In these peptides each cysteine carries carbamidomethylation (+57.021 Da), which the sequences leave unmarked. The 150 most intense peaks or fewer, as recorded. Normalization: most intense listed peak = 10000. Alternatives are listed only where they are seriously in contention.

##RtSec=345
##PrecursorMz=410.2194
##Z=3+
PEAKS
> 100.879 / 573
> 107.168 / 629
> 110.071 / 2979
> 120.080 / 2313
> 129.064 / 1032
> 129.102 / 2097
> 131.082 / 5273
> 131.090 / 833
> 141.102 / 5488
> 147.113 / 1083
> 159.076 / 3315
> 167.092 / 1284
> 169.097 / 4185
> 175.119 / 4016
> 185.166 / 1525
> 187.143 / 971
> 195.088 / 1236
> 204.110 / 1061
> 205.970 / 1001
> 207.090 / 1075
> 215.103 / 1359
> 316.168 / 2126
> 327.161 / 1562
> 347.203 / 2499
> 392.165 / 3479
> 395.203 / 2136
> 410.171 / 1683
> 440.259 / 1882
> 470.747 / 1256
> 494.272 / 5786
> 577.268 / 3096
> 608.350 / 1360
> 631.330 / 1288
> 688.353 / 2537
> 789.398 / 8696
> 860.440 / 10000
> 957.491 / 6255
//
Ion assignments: 110.071 [imm(H)], 120.080 [imm(F)], 131.082 [a2], 141.102 [int. PA-CO], 159.076 [b2], 167.092 [int. GH-CO], 169.097 [int. PA], 175.119 [y1], 195.088 [int. GH], 316.168 [y5(2+)], 347.203 [y3], 395.203 [y7(2+)], 494.272 [y4], 631.330 [y5], 688.353 [y6], 789.398 [y7], 860.440 [y8], 957.491 [y9]
First choice: SALPATGHFTAR
Estimated probability: 99%
Alternative assignments: none
PTMs: none | Monoisotopic mass: 1227.6360 Da | Matched intensity: 72% | Bonds covered: 9 of 11 | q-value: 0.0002

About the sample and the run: Sample conditions: material: cells. Digest: trypsin. What were the spectra measured on? Orbitrap Fusion Lumos.